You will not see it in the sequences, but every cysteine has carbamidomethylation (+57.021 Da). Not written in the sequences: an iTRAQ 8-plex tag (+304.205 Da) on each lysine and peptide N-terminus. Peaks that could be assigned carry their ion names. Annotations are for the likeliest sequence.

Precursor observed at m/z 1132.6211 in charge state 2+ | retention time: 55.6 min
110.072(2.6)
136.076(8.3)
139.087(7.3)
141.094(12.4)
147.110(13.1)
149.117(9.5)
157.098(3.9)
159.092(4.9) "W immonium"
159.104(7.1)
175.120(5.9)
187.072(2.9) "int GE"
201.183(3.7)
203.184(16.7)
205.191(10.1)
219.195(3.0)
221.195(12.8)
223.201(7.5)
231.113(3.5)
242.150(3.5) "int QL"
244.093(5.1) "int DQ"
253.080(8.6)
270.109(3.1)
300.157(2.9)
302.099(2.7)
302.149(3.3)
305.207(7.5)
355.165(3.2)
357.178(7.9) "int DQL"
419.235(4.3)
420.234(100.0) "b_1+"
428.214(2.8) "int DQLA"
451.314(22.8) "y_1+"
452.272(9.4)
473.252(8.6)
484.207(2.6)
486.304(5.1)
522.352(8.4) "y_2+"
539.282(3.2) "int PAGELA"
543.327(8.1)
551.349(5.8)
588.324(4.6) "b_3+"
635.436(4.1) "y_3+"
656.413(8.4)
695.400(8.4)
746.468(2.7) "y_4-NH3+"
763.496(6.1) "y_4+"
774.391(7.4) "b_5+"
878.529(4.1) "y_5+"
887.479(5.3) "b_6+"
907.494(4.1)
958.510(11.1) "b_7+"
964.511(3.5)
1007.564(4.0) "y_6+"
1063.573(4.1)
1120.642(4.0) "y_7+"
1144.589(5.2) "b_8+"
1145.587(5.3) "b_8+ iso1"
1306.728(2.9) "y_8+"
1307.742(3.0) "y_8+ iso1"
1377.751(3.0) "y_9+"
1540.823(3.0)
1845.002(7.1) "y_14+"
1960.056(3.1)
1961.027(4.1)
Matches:
* DPAGELAWLEDQLAK (0.99)
Mods: only the fixed ones | Chemical formula: C88[13C]14H162N24[15N]2O31 | Monoisotopic mass: 2263.2310 Da | Explained intensity: 50% | Bond coverage: 12 of 14 | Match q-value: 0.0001 | Protein's organism: Penaeus vannamei

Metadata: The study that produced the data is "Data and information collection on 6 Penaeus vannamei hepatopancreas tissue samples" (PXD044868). The sample derives from Penaeus vannamei. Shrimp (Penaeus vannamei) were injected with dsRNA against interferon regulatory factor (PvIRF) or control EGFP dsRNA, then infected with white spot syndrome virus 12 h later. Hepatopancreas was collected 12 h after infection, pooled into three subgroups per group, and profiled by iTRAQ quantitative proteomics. The peptides result from digestion with trypsin. Instrument used: Q Exactive HF.